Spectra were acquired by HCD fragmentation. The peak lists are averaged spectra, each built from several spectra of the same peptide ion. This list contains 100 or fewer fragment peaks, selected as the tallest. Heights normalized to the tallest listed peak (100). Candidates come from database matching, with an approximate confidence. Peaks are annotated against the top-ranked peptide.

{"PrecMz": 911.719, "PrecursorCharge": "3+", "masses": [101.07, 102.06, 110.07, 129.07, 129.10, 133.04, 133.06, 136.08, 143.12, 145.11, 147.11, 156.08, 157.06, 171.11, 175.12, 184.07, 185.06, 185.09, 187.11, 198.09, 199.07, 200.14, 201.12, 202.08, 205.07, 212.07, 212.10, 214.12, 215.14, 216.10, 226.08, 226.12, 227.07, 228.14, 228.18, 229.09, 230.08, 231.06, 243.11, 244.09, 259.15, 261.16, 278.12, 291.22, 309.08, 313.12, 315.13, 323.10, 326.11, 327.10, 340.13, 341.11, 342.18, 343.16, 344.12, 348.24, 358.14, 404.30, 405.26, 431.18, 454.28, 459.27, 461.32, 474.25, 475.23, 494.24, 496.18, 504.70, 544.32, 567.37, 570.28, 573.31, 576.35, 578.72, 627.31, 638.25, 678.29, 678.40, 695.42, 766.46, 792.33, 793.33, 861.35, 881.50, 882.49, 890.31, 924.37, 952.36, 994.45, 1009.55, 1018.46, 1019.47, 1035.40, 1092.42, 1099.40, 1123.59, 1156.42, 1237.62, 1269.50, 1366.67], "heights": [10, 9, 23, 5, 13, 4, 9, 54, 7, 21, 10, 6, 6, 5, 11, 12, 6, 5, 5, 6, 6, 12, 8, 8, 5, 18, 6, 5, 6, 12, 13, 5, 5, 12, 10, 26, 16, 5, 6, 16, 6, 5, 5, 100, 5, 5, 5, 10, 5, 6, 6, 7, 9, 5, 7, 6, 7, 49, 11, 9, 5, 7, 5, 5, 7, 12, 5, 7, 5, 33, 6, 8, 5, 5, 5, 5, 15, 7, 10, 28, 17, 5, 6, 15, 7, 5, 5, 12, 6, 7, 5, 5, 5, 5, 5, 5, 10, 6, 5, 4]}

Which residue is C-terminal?
Residue: lysine (K).

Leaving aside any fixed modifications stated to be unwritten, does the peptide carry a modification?
Yes. To report: an iTRAQ 4-plex tag on the N-terminus, phosphorylation on S4, carbamidomethylation on C7, oxidation on M8 and an iTRAQ 4-plex tag on K20.

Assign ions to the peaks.
291.22 y1, 404.30 y2, 567.37 y3, 695.42 y4, 766.46 y5, 881.50 y6, 1009.55 y7, 1123.59 y8, 1366.67 y10, 494.24 b3, 890.31 b6, 678.40 y4-NH3, 678.29 b5-H3PO4, 792.33 b6-H3PO4, 952.36 b7-H3PO4, 1099.40 b8-H3PO4, 1156.42 b9-H3PO4, 1269.50 b10-H3PO4, 315.13 int(QDA), 340.13 int(ENN-H2O), 358.14 int(ENN), 101.07 imm(Q), 102.06 imm(E), 133.04 imm(C(cam)), 136.08 imm(Y), 145.11 tag ion, 793.33 b6-H3PO4 iso1, 882.49 y6 iso1

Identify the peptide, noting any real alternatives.
[iTRAQ4plex]-GYES[Phospho]DNC[Carbamidomethyl]M[Oxidation]GLENNQDAQYLK[iTRAQ4plex]
Est. probability: 0.99
Other contenders: none

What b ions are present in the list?
b3 and b6.